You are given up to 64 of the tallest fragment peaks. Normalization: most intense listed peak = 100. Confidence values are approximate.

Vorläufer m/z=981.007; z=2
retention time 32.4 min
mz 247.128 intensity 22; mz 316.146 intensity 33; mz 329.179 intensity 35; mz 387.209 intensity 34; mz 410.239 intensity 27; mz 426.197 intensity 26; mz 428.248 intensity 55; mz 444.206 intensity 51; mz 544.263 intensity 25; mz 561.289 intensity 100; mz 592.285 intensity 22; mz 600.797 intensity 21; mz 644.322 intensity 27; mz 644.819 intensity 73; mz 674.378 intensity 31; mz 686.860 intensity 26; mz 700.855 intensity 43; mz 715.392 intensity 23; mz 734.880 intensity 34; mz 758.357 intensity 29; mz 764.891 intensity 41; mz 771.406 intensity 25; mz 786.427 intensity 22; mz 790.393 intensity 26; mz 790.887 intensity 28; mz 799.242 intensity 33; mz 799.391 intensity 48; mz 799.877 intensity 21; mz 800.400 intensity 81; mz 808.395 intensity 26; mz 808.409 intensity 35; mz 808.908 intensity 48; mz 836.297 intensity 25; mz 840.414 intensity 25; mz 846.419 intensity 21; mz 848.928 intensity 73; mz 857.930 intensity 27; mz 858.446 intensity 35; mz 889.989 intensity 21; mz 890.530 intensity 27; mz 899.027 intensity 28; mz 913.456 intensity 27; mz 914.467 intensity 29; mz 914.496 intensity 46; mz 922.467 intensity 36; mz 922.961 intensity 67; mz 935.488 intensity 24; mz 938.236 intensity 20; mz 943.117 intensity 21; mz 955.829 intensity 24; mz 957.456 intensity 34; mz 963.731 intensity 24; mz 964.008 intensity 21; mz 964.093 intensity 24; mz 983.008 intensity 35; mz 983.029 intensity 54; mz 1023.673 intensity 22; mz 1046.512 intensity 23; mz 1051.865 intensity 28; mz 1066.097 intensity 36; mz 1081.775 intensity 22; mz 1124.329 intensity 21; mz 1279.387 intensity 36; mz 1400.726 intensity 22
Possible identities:
1) SIQVMRAQMNQIQSVEV [0.99]
Modified residues: none
Molecular formula: C81H141N25O27S2
Matched intensity: 46%
Cleavages seen: 11 of 16
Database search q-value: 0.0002
Organism: Mus musculus
Residues whose order the peaks leave open: S1-Q3, M5-R6, M9-Q11
Fragment annotation:
* 247.128 = y2
* 329.179 = b3
* 410.239 = b4-H2O
* 428.248 = b4
* 444.206 = int. QSVE
* 544.263 = y5-NH3
* 561.289 = y5
* 644.322 = b11²⁺
* 674.378 = y6
* 700.855 = b12²⁺
* 715.392 = b6
* 764.891 = b13²⁺
* 786.427 = b7
* 799.391 = b14-H2O²⁺
* 799.877 = b14-NH3²⁺
* 808.395 = y14-NH3²⁺
* 808.409 = b14²⁺
* 808.908 = b14²⁺ isotope
* 848.928 = b15-H2O²⁺
* 857.930 = b15²⁺
* 913.456 = b16-H2O²⁺
* 914.496 = b8
* 922.467 = b16²⁺
* 922.961 = b16²⁺ isotope
* 1400.726 = b12

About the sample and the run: Material from Mus musculus was analysed. Sample details: material: cerebellum; extract: endogenous peptide extract. The spectra come from peptides that were not subjected to protease digestion. The instrument was timsTOF HT.